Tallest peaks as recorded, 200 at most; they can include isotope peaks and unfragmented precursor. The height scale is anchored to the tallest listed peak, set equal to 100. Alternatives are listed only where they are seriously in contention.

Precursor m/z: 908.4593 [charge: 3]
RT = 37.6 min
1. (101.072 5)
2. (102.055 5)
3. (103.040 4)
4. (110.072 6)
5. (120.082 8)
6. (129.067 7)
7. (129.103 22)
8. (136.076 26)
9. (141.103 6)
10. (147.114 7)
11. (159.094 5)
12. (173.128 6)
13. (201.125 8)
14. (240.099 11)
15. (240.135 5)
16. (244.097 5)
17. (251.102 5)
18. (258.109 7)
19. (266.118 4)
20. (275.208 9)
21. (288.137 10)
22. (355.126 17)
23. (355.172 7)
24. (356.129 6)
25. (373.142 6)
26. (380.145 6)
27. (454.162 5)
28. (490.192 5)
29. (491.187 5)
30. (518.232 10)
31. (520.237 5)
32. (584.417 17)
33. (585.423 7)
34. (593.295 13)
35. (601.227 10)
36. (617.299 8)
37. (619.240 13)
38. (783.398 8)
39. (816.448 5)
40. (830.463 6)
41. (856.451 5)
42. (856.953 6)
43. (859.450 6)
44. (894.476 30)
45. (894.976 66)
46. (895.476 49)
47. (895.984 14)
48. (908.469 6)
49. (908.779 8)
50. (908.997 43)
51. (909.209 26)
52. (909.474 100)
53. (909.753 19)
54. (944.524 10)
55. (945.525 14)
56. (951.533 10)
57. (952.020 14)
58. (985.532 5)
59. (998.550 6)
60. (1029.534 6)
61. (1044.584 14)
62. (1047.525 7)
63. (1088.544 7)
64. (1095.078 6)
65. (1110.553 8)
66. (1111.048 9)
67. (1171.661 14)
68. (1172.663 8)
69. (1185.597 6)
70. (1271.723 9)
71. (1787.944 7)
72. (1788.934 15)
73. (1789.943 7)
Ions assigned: 894.476 y16²⁺, 136.076 imm Y, 129.103 y1-H2O, 355.126 b3-H2O, 584.417 y5, 1788.934 y16+i, 1171.661 y10, 619.240 b5-H2O, 240.099 b2-H2O, 944.524 y8, 275.208 y2, 617.299 int. PAADYV, 1172.663 y10+i, 258.109 b2, 1787.944 y16, 585.423 y5+i, 1789.943 y16+2i, 147.114 y1, 380.145 int. DYT, 373.142 b3, 356.129 b3-H2O+i, 102.055 a1, 159.094 imm W, 101.072 imm Q, 240.135 int. PAA
Ranked matches:
- EQDYTWIPAADYVQVMNDPVLKK - very likely
Mods: none; Monoisotopic mass: 2722.3313 Da; Error: +9.1 ppm; Intensity explained: 31%; Backbone bonds with an ion: 8 of 22; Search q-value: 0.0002; Taxon: Acididesulfobacillus acetoxydans; Measured neutral mass: 2722.356 Da; Order not fixed by the main ion series: E1-Q2, Y4-I7, P8-V13, Q14-V15, M16-D18, P19-L21

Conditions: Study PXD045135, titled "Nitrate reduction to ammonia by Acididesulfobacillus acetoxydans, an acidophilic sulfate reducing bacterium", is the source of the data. Derived from Acididesulfobacillus acetoxydans. Conditions of this sample: strain: DSM 29876; material: cells; medium: anoxic basal medium with glycerol and yeast extract; time: mid-exponential phase; treatment: nitrate as electron acceptor (20 mM nitrate). Cleaved with trypsin. Data were collected with HCD fragmentation on Orbitrap Exploris 480.